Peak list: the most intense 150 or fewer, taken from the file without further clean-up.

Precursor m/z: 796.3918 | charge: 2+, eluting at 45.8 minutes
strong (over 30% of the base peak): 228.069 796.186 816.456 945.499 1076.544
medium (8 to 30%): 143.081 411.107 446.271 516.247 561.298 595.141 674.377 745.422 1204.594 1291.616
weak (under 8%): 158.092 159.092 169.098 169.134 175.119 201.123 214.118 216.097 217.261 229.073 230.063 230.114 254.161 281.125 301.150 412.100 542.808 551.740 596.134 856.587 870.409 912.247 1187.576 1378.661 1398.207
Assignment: AAASSQMEAAIDALSR
Est. probability: 0.99
Chemical formula: C64H110N20O25S
Calculated mass: 1590.7672 Da
Error: +1.2 ppm
Backbone bonds with an ion: 12 of 15
Measured neutral mass: 1590.769 Da
Stretches of unproven order: A13-S15
Peak assignments: y1 (175.119), y4 (446.271), y5 (561.298), y6 (674.377), y7 (745.422), y8 (816.456), y9 (945.499), y10 (1076.544), y11 (1204.594), y13 (1378.661), b2 (143.081), b3 (214.118), b4 (301.150), y1-NH3 (158.092), y11-NH3 (1187.576), int. LS (201.123), int. SQ (216.097), int. AAS (230.114)

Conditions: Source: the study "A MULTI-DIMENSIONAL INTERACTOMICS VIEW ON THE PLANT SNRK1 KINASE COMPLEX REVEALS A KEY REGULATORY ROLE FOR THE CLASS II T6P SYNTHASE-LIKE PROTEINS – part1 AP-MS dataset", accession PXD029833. Sampled organism(s): Arabidopsis thaliana. The sample was digested using trypsin.